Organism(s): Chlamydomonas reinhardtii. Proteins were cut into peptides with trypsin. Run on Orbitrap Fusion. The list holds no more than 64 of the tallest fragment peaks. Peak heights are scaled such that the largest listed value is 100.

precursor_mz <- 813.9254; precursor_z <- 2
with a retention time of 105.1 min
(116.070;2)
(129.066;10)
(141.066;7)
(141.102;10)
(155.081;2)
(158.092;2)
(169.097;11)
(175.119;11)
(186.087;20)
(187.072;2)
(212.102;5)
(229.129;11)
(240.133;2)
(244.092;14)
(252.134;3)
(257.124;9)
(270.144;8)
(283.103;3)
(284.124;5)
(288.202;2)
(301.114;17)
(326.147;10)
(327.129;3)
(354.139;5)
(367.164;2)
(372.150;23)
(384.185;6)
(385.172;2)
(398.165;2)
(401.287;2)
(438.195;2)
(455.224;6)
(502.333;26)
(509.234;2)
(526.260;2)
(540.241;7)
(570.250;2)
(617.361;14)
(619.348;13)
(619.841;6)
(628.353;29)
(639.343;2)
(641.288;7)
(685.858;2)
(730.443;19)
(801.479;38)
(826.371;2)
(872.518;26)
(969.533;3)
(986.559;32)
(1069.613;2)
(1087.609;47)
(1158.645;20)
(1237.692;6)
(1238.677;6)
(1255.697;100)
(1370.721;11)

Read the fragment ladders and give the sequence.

A neutral mass of 1625.836 Da follows from the precursor at m/z 813.9254 with charge 2+.

y-ion series, C-terminus onward, starting at 19.018 (water plus a proton):
y1 175.119: +156.101 = R
y2 288.202: +113.083 = L/I
y3 401.287: +113.085 = L/I
y4 502.333: +101.046 = T
y5 617.361: +115.028 = D
y6 730.443: +113.082 = L/I
y7 801.479: +71.036 = A
y8 872.518: +71.039 = A
y9 986.559: +114.041 = N
y10 1087.609: +101.050 = T
y11 1158.645: +71.036 = A
y12 1255.697: +97.052 = P
y13 1370.721: +115.024 = D
Final y -> MH+: 256.12 = tentatively Q + Q

b series (read from the N-terminus; start 1.007, a proton):
b? 129.066: +128.059 = a gap consistent with Q, or A + G
b? 186.087: +57.021 = G
b? 257.124: +71.037 = A
b? 372.150: +115.026 = D
b? 540.241: +168.091 = a gap consistent with A + P
b? 641.288: +101.047 = T
b? 826.371: +185.083 = a gap consistent with A + N, or G + Q

Putting the steps together: <gap 128.059>GADPATNAALDTLLR. This is not a full sequence. Read L as L or I.

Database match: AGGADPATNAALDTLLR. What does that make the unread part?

128.059 = AG (calculated 128.059)
Calculated mass 1625.837 Da; observed 1625.836 Da.

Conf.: confident, 99%
Annotated peaks:
1255.697: y12
1087.609: y10
801.479: y7
986.559: y9
628.353: y12 2+
872.518: y8
502.333: y4
372.150: b5
1158.645: y11
186.087: b3
730.443: y6
301.114: int. GGAD
617.361: y5
244.092: int. GAD
619.348: y12-H2O 2+
169.097: int. PA
229.129: a4
1370.721: y13
175.119: y1
141.102: int. PA-CO
129.066: b2
257.124: b4
270.144: int. PAT
540.241: b7
641.288: b8
1237.692: y12-H2O
455.224: int. PATNA
619.841: y12-NH3 2+
384.185: int. PATN
1238.677: y12-NH3
354.139: b5-H2O
284.124: int. ADP
969.533: y9-NH3
252.134: int. PAT-H2O
401.287: y3
526.260: int. PATNAA
288.202: y2
187.072: int. AD
385.172: int. DPAT
826.371: b10
158.092: a3